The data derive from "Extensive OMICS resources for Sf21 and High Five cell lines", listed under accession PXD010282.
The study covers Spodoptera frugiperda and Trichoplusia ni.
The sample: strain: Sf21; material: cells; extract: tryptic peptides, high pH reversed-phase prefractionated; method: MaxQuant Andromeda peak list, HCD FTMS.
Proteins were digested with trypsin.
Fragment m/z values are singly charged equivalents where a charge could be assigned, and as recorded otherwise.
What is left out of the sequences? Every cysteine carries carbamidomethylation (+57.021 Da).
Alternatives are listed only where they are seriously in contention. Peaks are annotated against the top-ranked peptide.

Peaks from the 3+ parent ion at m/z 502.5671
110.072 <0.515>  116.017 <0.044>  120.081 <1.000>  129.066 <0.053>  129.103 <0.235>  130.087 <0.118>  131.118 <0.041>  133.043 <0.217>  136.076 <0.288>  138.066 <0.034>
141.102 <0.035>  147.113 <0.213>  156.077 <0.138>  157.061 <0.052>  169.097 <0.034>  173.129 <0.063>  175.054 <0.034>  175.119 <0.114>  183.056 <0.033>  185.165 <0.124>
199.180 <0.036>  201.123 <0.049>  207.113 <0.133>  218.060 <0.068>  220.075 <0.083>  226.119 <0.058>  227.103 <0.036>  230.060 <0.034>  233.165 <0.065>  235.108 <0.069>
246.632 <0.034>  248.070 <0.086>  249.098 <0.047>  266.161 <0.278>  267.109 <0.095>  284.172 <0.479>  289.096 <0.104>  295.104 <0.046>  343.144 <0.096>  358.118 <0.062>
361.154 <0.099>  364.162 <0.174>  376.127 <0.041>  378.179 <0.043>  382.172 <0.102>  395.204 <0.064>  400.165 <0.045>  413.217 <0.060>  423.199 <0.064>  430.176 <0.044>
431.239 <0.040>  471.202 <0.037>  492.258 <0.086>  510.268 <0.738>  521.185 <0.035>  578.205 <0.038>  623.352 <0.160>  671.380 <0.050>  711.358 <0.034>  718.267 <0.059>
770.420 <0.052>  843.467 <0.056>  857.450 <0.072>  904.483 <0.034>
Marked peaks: 147.113 [y1], 284.172 [y2], 413.217 [y3], 207.113 [y3 2+], 510.268 [y4], 623.352 [y5], 770.420 [y6], 857.450 [y7], 248.070 [b2], 361.154 [b3], 521.185 [b4], 578.205 [b5], 129.103 [y1-H2O], 130.087 [y1-NH3], 266.161 [y2-H2O], 395.204 [y3-H2O], 492.258 [y4-H2O], 246.632 [y4-H2O 2+], 230.060 [b2-H2O], 343.144 [b3-H2O], 718.267 [b7-H2O], 133.043 [a1], 220.075 [a2], 129.066 [int. GA], 173.129 [int. SL-CO], 201.123 [int. SL], 218.060 [int. CG], 227.103 [int. PE], 235.108 [int. SF], 249.098 [int. EH-H2O], 267.109 [int. EH], 289.096 [int. CGA], 364.162 [int. PEH], 376.127 [int. CGAS], 110.072 [imm H], 120.081 [imm F]
Top candidate: CSLCGASFLPEHK [99%]
Monoisotopic mass: 1504.6803 Da; Precursor mass error: -0.5 ppm; Intensity explained: 76%; Cleavages seen: 11 of 12; Measured neutral mass: 1504.679 Da; Order taken from the database: C1-S2